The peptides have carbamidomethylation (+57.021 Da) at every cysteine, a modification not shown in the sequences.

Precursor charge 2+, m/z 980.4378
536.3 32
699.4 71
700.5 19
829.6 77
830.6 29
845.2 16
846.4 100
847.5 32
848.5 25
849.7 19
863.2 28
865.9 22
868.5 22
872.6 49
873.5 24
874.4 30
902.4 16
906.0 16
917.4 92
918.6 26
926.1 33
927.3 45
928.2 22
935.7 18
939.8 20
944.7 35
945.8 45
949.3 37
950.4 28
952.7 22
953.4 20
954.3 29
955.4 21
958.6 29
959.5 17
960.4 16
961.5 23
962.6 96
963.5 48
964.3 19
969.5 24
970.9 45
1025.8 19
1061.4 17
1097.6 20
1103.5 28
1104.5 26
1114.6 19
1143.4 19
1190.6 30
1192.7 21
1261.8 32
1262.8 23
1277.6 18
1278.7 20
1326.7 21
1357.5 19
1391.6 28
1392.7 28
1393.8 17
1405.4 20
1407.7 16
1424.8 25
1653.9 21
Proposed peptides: {"LVNNQNSSWAFYNDCK": "confident, 99%"}
Formula: C85H122N24O28S | Calculated monoisotopic mass: 1958.8581 Da | Share of listed intensity explained: 32% | Backbone bonds with an ion: 10 of 15 | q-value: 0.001 | Source protein: Small_myristoylated_protein_4_-_putative (LINF_200018000, A0A6L0XH69) | Residues: 39-54
Explained peaks: 536.3 is y4, 699.4 is y5, 846.4 is y6, 917.4 is y7, 1103.5 is y8, 1190.6 is y9, 1277.6 is y10, 1391.6 is y11, 874.4 is y14^2, 1114.6 is b10, 1424.8 is b12, 1653.9 is b14, 1097.6 is b10-17, 1407.7 is b12-17, 700.5 is y5 iso1, 847.5 is y6 iso1, 1392.7 is y11 iso1

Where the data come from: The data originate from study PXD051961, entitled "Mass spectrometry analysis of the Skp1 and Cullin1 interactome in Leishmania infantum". Sample organism: Leishmania infantum. Affinity purification–mass spectrometry was used to define the interactomes of the Cullin-1-RING ligase components SKP1 and CUL1 in Leishmania infantum promastigotes. Lines expressing endogenously tagged 3xmyc-mCherry::SKP1 or 3xmyc-mCherry::CUL1 (three replicates each) were immunoprecipitated with anti-myc beads and compared to the untagged parental Cas9 T7 line (two replicates) as a negative control. The sample: material: promastigote cells; genotype: 3xmyc-mCherry::CUL1 tagged; treatment: anti-myc pull-down, bait CUL1; extract: anti-myc immunoprecipitate, on-bead tryptic digest. Protease: trypsin. The instrument in this experiment was LTQ Orbitrap Velos; ions were fragmented by CID. Fragment m/z values are accurate only to about 0.5.